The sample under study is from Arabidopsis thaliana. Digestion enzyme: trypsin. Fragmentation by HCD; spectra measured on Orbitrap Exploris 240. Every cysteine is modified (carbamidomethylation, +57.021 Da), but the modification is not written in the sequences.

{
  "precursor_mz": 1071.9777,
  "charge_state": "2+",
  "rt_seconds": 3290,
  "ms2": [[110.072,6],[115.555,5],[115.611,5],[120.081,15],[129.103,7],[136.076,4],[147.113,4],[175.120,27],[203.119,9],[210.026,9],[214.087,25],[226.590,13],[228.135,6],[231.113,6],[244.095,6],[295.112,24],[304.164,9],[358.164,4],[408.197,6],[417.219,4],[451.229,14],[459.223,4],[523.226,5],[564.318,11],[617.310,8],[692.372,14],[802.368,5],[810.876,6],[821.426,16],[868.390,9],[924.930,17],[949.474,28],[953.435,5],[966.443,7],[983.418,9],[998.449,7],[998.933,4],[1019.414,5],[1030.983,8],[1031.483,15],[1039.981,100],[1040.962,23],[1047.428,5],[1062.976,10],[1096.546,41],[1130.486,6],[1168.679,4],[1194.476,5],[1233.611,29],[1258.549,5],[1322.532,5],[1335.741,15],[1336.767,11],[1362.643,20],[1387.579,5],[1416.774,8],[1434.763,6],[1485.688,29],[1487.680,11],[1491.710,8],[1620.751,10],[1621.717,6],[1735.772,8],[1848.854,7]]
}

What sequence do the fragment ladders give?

The precursor sits at m/z 1071.9777 with charge 2+, so the neutral mass is 2141.941 Da.

Series: y; read from: C-terminus; start: water plus a proton (19.018):
y1 175.120: +156.102 = R
y2 304.164: +129.044 = E
y3 451.229: +147.065 = F
y4 564.318: +113.089 = L/I
y5 692.372: +128.054 = Q
y6 821.426: +129.054 = E
y7 949.474: +128.048 = Q
y8 1096.546: +147.072 = F
y9 1233.611: +137.065 = H
y10 1362.643: +129.032 = E
y ion 1735.772: +373.129 = a gap, left open
y ion 1848.854: +113.082 = L/I
Delta mass, final y ion to intact peptide (MH+): 294.09 = maybe F + M(+15.99), or M + Y; order not shown

Take a proton (1.007) as the start and read the b series from the N-terminus:
b2 295.112: +294.105 = maybe F + M(+15.99), or M + Y; order not shown
b3 408.197: +113.085 = L/I
b4 523.226: +115.029 = D
b ion 1047.428: +524.202 = a gap, left open

Joining the ladders at b 523.226 and y 1362.643: 258.09 = possibly E + E

Reading, N- to C-terminus: <gap 294.105>LD<gap 258.09>EHFQEQLFER (unresolved stretches are given as masses). I and L are not distinguished.

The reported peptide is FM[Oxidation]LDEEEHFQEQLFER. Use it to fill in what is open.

294.105: FM[Oxidation], 294.104 by calculation
258.09: EE, 258.085 by calculation
Peptide mass: 2141.936 Da (calculated).

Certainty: 0.99
Assigned peaks: {"110.072": "immonium H", "120.081": "immonium F", "175.120": "y1", "231.113": "b2-CH4SO", "295.112": "b2", "304.164": "y2", "358.164": "internal-LDE", "408.197": "b3", "451.229": "y3", "523.226": "b4", "564.318": "y4", "617.310": "y9^2", "692.372": "y5", "802.368": "y12-NH3^2", "810.876": "y12^2", "821.426": "y6", "868.390": "y13^2", "924.930": "y14^2", "949.474": "y7", "966.443": "y15-CH4SO^2", "983.418": "b8-CH4SO", "998.449": "y15^2", "1039.981": "prec-CH4SO^2", "1047.428": "b8", "1062.976": "prec-H2O^2", "1096.546": "y8", "1130.486": "b9-CH4SO", "1194.476": "b9", "1233.611": "y9", "1258.549": "b10-CH4SO", "1322.532": "b10", "1362.643": "y10", "1491.710": "y11", "1620.751": "y12", "1735.772": "y13", "1848.854": "y14"}